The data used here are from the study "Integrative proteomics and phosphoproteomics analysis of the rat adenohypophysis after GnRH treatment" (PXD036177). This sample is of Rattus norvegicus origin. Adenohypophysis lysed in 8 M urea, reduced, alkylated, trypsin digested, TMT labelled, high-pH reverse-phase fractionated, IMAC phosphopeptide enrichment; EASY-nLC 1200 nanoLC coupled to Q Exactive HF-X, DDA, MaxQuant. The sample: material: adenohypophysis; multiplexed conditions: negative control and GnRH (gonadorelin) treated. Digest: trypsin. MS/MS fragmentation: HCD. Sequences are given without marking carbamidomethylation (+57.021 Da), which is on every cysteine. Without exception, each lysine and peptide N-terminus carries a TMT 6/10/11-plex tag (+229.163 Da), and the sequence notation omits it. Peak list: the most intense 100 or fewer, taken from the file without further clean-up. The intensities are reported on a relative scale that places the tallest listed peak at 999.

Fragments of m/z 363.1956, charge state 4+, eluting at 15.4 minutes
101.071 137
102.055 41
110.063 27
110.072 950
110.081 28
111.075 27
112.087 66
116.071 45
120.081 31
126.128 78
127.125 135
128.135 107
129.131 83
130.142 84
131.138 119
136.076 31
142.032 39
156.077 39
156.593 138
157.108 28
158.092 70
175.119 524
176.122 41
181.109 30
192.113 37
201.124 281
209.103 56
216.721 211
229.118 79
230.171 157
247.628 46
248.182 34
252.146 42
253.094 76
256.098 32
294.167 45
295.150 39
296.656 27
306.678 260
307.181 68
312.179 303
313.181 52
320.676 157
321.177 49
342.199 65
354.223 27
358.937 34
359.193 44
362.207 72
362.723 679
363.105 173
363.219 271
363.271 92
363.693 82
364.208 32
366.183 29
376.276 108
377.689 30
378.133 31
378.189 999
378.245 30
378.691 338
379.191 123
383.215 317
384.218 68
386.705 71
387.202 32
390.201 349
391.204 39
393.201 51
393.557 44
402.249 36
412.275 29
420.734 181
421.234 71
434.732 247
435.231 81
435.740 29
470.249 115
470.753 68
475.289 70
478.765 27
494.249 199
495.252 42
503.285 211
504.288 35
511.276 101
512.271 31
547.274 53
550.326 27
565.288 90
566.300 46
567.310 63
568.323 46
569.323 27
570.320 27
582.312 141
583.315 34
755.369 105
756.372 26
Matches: {"CLHDIAQAHR": "99%"}
Mods: only the fixed ones; Molecular formula: C58[13C]4H101N20[15N]O17S; Calculated monoisotopic mass: 1448.7510 Da; Error: +1.6 ppm; Explained intensity: 68%; Measured neutral mass: 1448.753 Da; Residues whose order the peaks leave open: none
Peak labels: 101.071 -> imm Q, 110.072 -> imm H, 111.075 -> imm H iso1, 112.087 -> imm R-17, 126.128 -> reporter ion, 127.125 -> reporter ion, 128.135 -> reporter ion, 129.131 -> reporter ion, 130.142 -> reporter ion, 131.138 -> reporter ion, 156.593 -> y2^2, 157.108 -> y1-18, 158.092 -> y1-17, 175.119 -> y1, 176.122 -> y1 iso1, 181.109 -> int AH-28, 192.113 -> y3^2, 201.124 -> int DI-28, 209.103 -> int AH, 229.118 -> int DI, 230.171 -> cleaved tag, 247.628 -> y4-17^2, 253.094 -> int HD, 294.167 -> y2-18, 295.150 -> y2-17, 312.179 -> y2, 313.181 -> y2 iso1, 320.676 -> b3^2, 321.177 -> b3^2 iso1, 358.937 -> precursor-17^4, 378.189 -> b4^2, 378.691 -> b4^2 iso1, 379.191 -> b4^2 iso2, 383.215 -> y3, 384.218 -> y3 iso1, 390.201 -> b1, 391.204 -> b1 iso1, 434.732 -> b5^2, 435.231 -> b5^2 iso1, 470.249 -> b6^2, 470.753 -> b6^2 iso1, 475.289 -> a2, 494.249 -> y4-17, 495.252 -> y4-17 iso1, 503.285 -> b2, 504.288 -> b2 iso1, 511.276 -> y4, 565.288 -> y5-17, 582.312 -> y5, 583.315 -> y5 iso1, 755.369 -> b4, 756.372 -> b4 iso1